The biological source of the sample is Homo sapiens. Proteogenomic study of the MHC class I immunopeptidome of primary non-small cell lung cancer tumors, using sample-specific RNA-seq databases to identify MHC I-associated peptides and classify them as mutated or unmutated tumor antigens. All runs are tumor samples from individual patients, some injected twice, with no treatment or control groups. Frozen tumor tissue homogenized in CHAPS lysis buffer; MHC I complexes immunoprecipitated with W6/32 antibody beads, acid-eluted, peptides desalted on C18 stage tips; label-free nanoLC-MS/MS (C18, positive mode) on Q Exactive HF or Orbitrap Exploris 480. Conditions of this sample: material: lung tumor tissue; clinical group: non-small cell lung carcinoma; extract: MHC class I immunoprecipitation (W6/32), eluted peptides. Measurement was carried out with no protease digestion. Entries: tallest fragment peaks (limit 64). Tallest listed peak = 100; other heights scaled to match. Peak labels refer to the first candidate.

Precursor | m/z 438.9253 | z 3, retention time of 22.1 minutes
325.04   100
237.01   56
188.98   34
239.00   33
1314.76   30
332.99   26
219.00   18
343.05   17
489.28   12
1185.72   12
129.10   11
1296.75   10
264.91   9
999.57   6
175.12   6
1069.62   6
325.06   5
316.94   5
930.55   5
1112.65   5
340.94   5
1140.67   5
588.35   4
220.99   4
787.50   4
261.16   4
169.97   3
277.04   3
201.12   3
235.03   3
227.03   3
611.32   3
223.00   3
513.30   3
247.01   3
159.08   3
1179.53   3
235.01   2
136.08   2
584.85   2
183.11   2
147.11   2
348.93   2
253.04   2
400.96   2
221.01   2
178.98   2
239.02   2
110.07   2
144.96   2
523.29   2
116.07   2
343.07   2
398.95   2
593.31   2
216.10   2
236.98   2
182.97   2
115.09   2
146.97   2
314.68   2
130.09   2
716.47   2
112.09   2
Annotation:
175.12: y1 +R
489.28: y5
588.35: y6 +V
930.55: y9 +SRV
1185.72: y11 +VR
314.68: b5^2
1069.62: y10-NH3
584.85: y11-NH3^2
611.32: b5-NH3
201.12: a2
1314.76: precursor
112.09: immonium R-NH3
Putative IDs:
* EVRSRVVGGSLR [very likely, 90%]
Modified residues: none
Monoisotopic mass: 1313.7528 Da
Mass error: +1.0 ppm
Share of listed intensity explained: 17%
Species: Homo sapiens
Measured neutral mass: 1313.754 Da
Order not fixed by the main ion series: V2-R3, S4-R5, G8-L11